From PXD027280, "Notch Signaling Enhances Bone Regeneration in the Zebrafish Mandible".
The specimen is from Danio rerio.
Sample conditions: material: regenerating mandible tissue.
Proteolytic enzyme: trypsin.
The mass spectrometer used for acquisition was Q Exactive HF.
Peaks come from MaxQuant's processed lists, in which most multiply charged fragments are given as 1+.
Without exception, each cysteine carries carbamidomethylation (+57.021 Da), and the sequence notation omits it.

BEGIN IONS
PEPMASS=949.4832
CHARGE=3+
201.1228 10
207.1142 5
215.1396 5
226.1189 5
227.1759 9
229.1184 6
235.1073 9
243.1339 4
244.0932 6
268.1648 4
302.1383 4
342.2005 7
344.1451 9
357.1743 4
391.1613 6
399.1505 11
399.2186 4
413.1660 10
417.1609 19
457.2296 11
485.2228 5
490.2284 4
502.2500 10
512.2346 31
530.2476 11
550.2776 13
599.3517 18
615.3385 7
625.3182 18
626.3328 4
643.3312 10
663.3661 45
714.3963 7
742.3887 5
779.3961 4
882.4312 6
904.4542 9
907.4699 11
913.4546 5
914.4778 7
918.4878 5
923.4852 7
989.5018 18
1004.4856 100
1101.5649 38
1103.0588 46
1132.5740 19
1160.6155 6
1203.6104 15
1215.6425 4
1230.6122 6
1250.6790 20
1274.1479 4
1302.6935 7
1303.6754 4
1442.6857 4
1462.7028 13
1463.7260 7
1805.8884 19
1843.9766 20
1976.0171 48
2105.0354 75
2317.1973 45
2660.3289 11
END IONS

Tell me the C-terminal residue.
Arginine, R.

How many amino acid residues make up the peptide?
Number of residues: 25.

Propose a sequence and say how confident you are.
SVDDLLVEGITELCVAKPEDLPFMR - 99%

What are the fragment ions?
201.1228 [internal-DL-CO]; 215.1396 [internal-IT]; 227.1759 [internal-LL]; 229.1184 [internal-DL]; 243.1339 [internal-EL]; 302.1383 [b3+]; 342.2005 [internal-DLL]; 344.1451 [internal-DDL]; 399.1505 [b4-H2O+]; 417.1609 [b4+]; 457.2296 [internal-DDLL]; 502.2500 [a5+]; 512.2346 [b5-H2O+]; 530.2476 [b5+]; 550.2776 [y4+]; 615.3385 [a6+]; 625.3182 [b6-H2O+]; 643.3312 [b6+]; 663.3661 [y5+]; 742.3887 [b7+]; 779.3961 [y13-H2O++]; 913.4546 [b17-NH3++]; 1004.4856 [y8+]; 1132.5740 [y9+]; 1203.6104 [y10+]; 1215.6425 [y21++]; 1302.6935 [y11+]; 1462.7028 [y12+]; 1805.8884 [y15+]; 1976.0171 [y17+]; 2105.0354 [y18+]; 2317.1973 [y20+]; 2660.3289 [y23+]

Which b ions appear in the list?
b3, b4, b5, b6 and b7.